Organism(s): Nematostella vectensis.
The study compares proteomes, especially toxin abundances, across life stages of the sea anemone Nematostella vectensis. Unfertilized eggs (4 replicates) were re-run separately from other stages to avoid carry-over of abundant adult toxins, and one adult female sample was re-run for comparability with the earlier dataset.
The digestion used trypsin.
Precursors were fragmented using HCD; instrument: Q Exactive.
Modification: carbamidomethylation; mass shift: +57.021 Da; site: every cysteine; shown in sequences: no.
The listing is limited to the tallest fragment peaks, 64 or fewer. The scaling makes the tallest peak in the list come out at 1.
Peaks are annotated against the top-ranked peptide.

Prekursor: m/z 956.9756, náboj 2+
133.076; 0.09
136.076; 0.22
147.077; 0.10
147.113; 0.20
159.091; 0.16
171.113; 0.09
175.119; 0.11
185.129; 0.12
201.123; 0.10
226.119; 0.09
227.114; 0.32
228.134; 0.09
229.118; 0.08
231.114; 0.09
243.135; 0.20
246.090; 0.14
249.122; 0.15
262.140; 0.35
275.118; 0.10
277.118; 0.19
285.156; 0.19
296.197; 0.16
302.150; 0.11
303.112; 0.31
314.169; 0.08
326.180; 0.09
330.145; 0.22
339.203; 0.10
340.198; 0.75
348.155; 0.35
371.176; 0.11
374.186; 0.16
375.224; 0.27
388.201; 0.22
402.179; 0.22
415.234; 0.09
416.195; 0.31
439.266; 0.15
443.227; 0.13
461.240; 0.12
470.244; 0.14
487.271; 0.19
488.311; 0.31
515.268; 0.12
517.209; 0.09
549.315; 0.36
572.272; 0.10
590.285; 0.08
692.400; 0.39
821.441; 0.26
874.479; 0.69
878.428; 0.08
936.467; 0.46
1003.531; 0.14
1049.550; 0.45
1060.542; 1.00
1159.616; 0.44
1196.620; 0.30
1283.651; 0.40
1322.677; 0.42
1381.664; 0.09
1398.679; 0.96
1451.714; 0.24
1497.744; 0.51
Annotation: 1398.679 = y12 | 1497.744 = y13 | 936.467 = y8 | 1049.550 = y9 | 1283.651 = y11 | 692.400 = y6 | 262.140 = y2 | 303.112 = internal GGGM | 488.311 = y4 | 416.195 = b5 | 1196.620 = y10 | 375.224 = y3 | 821.441 = y7 | 388.201 = a5 | 147.113 = y1 | 487.271 = a6 | 285.156 = b4 | 246.090 = internal GGM | 515.268 = b6 | 171.113 = b2 | 228.134 = b3 | 1381.664 = y12-NH3
Leading candidate: LGGGMVDSFLDEGFLLDK
Estimated confidence: 0.99
Other possibilities: -
Modifications: none | Chemical formula: C86H133N19O28S | Calculated monoisotopic mass: 1911.9288 Da | Precursor mass error: +4.1 ppm | Explained intensity: 43% | Cleavages seen: 15 of 17 | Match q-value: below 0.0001 | Observed mass: 1911.937 Da